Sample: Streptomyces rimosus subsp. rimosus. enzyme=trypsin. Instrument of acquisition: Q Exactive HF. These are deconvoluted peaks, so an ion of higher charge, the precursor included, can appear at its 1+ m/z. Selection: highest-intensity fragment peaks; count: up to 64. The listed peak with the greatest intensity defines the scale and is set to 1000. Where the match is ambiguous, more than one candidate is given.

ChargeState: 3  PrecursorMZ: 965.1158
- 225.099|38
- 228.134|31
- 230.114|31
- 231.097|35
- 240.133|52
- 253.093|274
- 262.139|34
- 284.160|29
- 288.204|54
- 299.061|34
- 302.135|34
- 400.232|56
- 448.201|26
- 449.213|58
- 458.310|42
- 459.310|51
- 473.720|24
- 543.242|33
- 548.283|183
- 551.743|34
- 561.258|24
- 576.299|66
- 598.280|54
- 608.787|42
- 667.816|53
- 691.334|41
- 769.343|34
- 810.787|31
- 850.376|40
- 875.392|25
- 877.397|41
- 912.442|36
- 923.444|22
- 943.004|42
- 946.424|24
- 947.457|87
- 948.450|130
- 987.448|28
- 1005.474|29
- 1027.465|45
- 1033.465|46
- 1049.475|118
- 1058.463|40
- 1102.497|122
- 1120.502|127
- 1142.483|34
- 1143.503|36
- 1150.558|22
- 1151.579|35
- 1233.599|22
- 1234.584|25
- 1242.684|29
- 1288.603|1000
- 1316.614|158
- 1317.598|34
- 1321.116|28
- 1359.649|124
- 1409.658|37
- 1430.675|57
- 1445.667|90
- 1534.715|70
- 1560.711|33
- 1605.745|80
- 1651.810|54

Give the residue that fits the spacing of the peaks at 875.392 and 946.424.
The spacing comes out at 71.032. That corresponds to alanine (A), residue mass 71.037.

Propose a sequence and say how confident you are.
DHPVVPDDASSLTEAAPAATAADDKADDK - 99%

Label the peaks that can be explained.
a(2)+ (225.099); internal TE (231.097); internal AAP (240.133); b(2)+ (253.093); y(2)+ (262.139); internal TEA (302.135); y(4)+ (448.201); b(4)+ (449.213); b(9)++ (473.720); b(5)+ (548.283); b(11)-H2O++ (551.743); y(5)+ (576.299); b(13)++ (667.816); y(6)+ (691.334); b(8)+ (875.392); y(8)+ (877.397); b(9)+ (946.424); b(10)+ (1033.465); y(10)+ (1049.475); b(11)-H2O+ (1102.497); b(11)+ (1120.502); b(12)+ (1233.599); y(13)+ (1288.603); b(27)++ (1316.614); y(27)++ (1321.116); y(14)+ (1359.649); y(15)+ (1430.675); b(14)-H2O+ (1445.667); b(15)+ (1534.715); b(16)+ (1605.745)

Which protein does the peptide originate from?
Preprotein translocase subunit YajC (SRIMR7_34230, A0ABY3ZA70), residues 98 to 126.